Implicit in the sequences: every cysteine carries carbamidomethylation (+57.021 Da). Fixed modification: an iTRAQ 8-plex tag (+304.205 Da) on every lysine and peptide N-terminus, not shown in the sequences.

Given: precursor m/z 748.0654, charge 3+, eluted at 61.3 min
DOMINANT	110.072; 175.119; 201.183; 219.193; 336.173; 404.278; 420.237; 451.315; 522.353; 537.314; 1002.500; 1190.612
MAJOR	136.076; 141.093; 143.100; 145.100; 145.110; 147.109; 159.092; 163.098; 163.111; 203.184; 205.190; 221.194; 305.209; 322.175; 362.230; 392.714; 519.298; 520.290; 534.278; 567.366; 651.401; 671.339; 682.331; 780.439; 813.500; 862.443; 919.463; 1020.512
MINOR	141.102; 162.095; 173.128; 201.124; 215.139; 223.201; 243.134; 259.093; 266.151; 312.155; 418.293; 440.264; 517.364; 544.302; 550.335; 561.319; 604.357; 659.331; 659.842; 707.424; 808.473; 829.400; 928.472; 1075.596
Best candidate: VDDDLGTIESLEEAK
Reliability: very high, 99%
Modified residues: only the fixed ones | Formula: C82[13C]14H160N22[15N]2O36 | Calculated monoisotopic mass: 2241.1837 Da | Error: -4.2 ppm | Backbone bonds with an ion: 8 of 14 | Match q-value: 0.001 | Measured neutral mass: 2241.174 Da | Residues the ladder does not order: D2-L5, I8-L11
Assignments: 451.315 y1 +K, 522.353 y2 +A, 651.401 y3 +E, 780.439 y4 +E, 404.278 b1 +V, 862.443 b5, 919.463 b6 +G, 1020.512 b7 +T, 1002.500 b7-H2O, 305.209 tag ion
Probable second peptide in the scan: DFDFVPPVVR, charge 2, m/z 747.92; its peaks: 175.119 y1, 682.331 b3, 813.500 y7, 829.400 b4, 928.472 b5, 1075.596 y9

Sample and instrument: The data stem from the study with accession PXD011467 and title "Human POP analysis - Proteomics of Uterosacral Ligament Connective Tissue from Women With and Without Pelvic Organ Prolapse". Species of origin: Homo sapiens. Recorded for this sample: material: uterosacral ligament connective tissue. The proteins had been digested by trypsin. MS/MS acquired on Q Exactive.